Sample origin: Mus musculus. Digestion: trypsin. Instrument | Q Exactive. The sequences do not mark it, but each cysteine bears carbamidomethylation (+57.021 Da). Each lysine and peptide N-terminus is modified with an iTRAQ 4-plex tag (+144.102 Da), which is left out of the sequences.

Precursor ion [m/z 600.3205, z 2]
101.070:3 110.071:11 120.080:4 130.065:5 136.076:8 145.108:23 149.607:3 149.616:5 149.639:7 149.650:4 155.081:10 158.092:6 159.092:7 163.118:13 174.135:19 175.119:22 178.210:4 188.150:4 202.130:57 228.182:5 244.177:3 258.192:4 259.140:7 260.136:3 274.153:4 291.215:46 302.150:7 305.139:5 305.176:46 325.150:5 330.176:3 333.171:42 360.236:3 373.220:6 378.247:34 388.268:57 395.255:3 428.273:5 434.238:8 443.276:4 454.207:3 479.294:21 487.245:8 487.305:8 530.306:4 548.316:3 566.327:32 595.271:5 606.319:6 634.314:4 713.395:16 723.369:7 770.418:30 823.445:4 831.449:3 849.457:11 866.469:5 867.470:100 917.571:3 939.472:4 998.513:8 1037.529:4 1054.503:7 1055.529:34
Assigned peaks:
y1+ +K: 291.215
y2+ +S: 378.247
y3+ +T: 479.294
y4+ +S: 566.327
y5+ +F: 713.395
y6+ +G: 770.418
y7+ +P: 867.470
y7++: 434.238
y8+ +M: 998.513
b1+ +G: 202.130
b2+ +M: 333.171
b4+ +PG: 487.245
b5+ +F: 634.314
y2-H2O+: 360.236
y4-H2O+: 548.316
y7-H2O+: 849.457
a1+: 174.135
a2+: 305.176
a5+: 606.319
int PG: 155.081
int PGF: 302.150
imm(F): 120.080
whole tag: 145.108
Proposed sequence: GMPGFSTSK [0.99]
PTMs: only the fixed ones; Precursor error: +0.4 ppm; Bond coverage: 8 of 8; Source protein: Isovaleryl-CoA dehydrogenase, mitochondrial (Ivd, Q9JHI5); Species: Mus musculus; Measured neutral mass: 1198.626 Da; Stretches of unproven order: none